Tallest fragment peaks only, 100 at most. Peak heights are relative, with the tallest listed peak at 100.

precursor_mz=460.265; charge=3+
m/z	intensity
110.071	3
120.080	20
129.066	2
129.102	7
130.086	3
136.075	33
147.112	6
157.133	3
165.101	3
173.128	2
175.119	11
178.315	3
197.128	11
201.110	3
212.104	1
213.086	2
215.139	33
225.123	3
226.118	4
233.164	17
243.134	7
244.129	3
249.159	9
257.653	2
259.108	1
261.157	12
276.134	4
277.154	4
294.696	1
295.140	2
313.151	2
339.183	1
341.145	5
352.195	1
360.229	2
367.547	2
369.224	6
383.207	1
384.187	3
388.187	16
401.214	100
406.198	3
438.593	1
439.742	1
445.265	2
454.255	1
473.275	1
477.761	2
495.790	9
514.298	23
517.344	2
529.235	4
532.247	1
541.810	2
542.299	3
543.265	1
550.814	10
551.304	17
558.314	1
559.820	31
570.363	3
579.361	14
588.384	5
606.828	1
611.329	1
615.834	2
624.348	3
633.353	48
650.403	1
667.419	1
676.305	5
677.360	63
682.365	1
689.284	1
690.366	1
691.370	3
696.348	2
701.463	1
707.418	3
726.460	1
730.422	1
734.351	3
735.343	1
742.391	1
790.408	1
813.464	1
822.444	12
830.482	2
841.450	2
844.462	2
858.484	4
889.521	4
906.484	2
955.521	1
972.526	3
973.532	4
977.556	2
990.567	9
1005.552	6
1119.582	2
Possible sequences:
#1 IFQTYRPLVNK [secure]
Formula: C65H103N17O16
Calculated mass: 1377.7769 Da
Matched intensity: 35%
Peptide ends: one end was not made by the enzyme
Order taken from the database: none
Fragment matches:
120.080 → F immonium
129.102 → y_1-H2O
130.086 → y_1-NH3
136.075 → Y immonium
147.112 → y_1
233.164 → a_2
244.129 → y_2-NH3
261.157 → b_2
360.229 → y_3
445.265 → y_7^2
454.255 → precursor-H2O^3
495.790 → y_8^2
550.814 → b_9-H2O^2
551.304 → b_9-NH3^2
559.820 → b_9^2
570.363 → y_5
624.348 → y_10-H2O^2
633.353 → y_10^2
726.460 → y_6
889.521 → y_7
906.484 → b_7
973.532 → y_8-NH3
990.567 → y_8

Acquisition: The study covers Yarrowia lipolytica and Rhodotorula toruloides. Sample conditions: strain: IFO0880; material: cells; method: label-free data-dependent acquisition, Orbitrap Fusion Lumos. The digest was prepared with trypsin. Method used for fragmentation: HCD.